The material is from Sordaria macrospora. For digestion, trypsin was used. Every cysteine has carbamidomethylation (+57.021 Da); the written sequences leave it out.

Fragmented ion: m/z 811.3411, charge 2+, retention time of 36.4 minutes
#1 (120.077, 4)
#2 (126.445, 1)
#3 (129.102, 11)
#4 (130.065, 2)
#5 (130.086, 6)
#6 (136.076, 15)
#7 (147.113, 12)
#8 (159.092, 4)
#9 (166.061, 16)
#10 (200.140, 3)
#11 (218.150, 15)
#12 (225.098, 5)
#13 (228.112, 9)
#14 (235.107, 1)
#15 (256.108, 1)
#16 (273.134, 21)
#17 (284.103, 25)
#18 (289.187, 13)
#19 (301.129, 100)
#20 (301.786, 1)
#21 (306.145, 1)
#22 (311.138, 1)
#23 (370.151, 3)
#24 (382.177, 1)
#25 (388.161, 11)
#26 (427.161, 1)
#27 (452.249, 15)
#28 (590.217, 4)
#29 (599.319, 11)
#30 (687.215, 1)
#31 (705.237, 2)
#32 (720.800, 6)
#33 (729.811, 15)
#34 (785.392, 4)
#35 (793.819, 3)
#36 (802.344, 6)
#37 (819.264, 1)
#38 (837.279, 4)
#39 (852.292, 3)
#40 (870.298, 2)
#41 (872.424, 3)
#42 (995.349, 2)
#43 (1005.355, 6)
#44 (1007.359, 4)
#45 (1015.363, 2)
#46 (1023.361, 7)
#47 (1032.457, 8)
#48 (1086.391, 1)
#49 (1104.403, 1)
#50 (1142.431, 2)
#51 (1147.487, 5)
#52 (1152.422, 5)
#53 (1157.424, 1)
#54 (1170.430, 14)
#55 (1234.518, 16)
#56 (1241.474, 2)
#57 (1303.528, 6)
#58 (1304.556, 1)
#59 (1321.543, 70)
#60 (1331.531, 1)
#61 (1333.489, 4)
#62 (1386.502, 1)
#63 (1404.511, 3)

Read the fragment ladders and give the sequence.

At charge 2+, a precursor m/z of 811.3411 gives a neutral mass of 1620.668 Da.

Series: y; read from: C-terminus; start: water plus a proton (19.018):
y1 147.113: +128.095 = K
y2 218.150: +71.037 = A
y3 289.187: +71.037 = A
y4 452.249: +163.062 = Y
y5 599.319: +147.070 = F
y6 785.392: +186.073 = W
y7 872.424: +87.032 = S
y8 1032.457: +160.033 = C(+57.02)
y9 1147.487: +115.030 = D
y10 1234.518: +87.031 = S
y11 1321.543: +87.025 = S
Gap between the last y ion and the whole peptide (MH+): 300.13 = perhaps H + Y, or N + W (order unknown)

b ladder, starting at 1.007 for a proton, read from the N-terminus:
b2 301.129: +300.122 = perhaps H + Y, or N + W (order unknown)
b3 388.161: +87.032 = S
b5 590.217: +202.056 = perhaps D + S (order unknown)
b7 837.279: +247.062 = perhaps C(+57.02) + S (order unknown)
b8 1023.361: +186.082 = W
b9 1170.430: +147.069 = F
b10 1333.489: +163.059 = Y
b11 1404.511: +71.022 = A
From the final b ion to the full peptide (MH+, water subtracted): 199.15 = an open gap

Reading, N- to C-terminus: <gap 300.122>SSDCSWFYAAK (unresolved stretches are given as masses).

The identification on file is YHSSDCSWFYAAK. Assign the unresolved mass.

YH weighs 300.122, for the gap of 300.122.
Total: 1620.667 Da calculated, 1620.668 Da from the precursor.

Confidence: 99%
Fragment assignments:
m/z 301.129: b2
m/z 1321.543: y11
m/z 273.134: a2
m/z 1234.518: y10
m/z 729.811: y12^2+
m/z 452.249: y4
m/z 136.076: immonium Y
m/z 218.150: y2
m/z 1170.430: b9
m/z 289.187: y3
m/z 147.113: y1
m/z 599.319: y5
m/z 388.161: b3
m/z 129.102: y1-18
m/z 1032.457: y8
m/z 1023.361: b8
m/z 1005.355: b8-18
m/z 720.800: y12-18^2+
m/z 1303.528: y11-18
m/z 130.086: y1-17
m/z 802.344: prec-18^2+
m/z 1152.422: b9-18
m/z 225.098: int. HS
m/z 1147.487: y9
m/z 1333.489: b10
m/z 837.279: b7
m/z 159.092: immonium W
m/z 590.217: b5
m/z 785.392: y6
m/z 370.151: b3-18
m/z 1404.511: b11
m/z 200.140: y2-18
m/z 872.424: y7
m/z 1142.431: a9
m/z 819.264: b7-18
m/z 1386.502: b11-18
m/z 311.138: int. FY
m/z 382.177: int. FYA
m/z 235.107: int. YA
m/z 306.145: int. YAA